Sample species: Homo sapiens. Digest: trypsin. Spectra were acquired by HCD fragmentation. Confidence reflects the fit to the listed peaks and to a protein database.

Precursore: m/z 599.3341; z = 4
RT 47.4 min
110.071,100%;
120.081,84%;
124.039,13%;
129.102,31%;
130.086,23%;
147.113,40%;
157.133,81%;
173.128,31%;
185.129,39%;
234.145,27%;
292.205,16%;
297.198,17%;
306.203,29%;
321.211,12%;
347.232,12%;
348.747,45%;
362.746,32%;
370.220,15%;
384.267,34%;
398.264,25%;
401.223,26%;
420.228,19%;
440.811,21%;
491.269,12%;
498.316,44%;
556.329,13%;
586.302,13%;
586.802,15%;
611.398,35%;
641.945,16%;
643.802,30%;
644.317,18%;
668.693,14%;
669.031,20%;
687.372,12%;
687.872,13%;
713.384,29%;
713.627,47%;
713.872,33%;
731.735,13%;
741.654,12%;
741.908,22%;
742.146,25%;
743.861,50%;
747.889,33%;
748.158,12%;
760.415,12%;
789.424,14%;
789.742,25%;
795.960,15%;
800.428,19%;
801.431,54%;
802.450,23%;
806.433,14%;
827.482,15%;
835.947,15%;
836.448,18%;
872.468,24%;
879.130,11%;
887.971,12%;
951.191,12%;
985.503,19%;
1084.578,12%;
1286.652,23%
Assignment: RNVKLIALSIDSVEDHLAWSK (99%)
Modifications: none
Calculated monoisotopic mass: 2393.3067 Da
Bond coverage: 12 of 20
Source protein: Peroxiredoxin-6 (PRDX6, P30041)
Taxon: Homo sapiens
Residues the ladder does not order: R1-V3, S9-I10, S12-L17
Fragment assignments: 147.113 [y1] | 234.145 [y2] | 420.228 [y3] | 491.269 [y4] | 586.302 [y10 2+] | 643.802 [y11 2+] | 743.861 [y13 2+] | 370.220 [b3] | 498.316 [b4] | 611.398 [b5] | 306.203 [b5 2+] | 362.746 [b6 2+] | 398.264 [b7 2+] | 129.102 [y1-H2O] | 130.086 [y1-NH3] | 297.198 [b5-H2O 2+] | 110.071 [Imm-H] | 586.802 [y10 2+ iso1]